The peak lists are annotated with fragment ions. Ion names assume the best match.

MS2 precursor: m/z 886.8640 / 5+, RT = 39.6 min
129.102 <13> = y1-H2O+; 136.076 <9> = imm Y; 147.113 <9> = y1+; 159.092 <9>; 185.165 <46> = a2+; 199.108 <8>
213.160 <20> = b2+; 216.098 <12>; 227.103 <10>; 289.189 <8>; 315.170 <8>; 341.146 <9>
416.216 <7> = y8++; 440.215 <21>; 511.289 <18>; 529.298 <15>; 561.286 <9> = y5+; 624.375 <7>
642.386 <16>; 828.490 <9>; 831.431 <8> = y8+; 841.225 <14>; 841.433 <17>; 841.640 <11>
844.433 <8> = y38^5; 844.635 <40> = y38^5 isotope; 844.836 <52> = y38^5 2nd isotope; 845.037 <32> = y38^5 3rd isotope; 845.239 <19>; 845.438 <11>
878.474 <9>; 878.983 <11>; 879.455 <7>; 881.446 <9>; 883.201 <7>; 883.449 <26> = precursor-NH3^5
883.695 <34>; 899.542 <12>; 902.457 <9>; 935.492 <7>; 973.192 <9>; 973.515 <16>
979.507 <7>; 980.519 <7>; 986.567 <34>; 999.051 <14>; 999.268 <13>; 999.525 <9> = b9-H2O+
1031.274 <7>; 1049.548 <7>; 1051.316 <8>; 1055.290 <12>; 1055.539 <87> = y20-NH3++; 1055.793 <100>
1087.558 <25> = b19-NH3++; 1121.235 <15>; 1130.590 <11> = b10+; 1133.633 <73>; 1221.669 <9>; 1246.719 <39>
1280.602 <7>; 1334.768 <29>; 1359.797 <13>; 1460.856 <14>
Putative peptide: VIPESYAEKIDMLEDSKKNIGLILLTHVDGNYGNVADVEK
Conf.: 60%
Other contenders: none of these, 40%

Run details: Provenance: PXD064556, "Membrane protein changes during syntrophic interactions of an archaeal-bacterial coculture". The study's record names Nitratidesulfovibrio vulgaris str. Hildenborough and Methanococcus maripaludis S2. The proteins underwent trypsin digestion. Mass spectrometer Orbitrap Exploris 480, fragmentation HCD.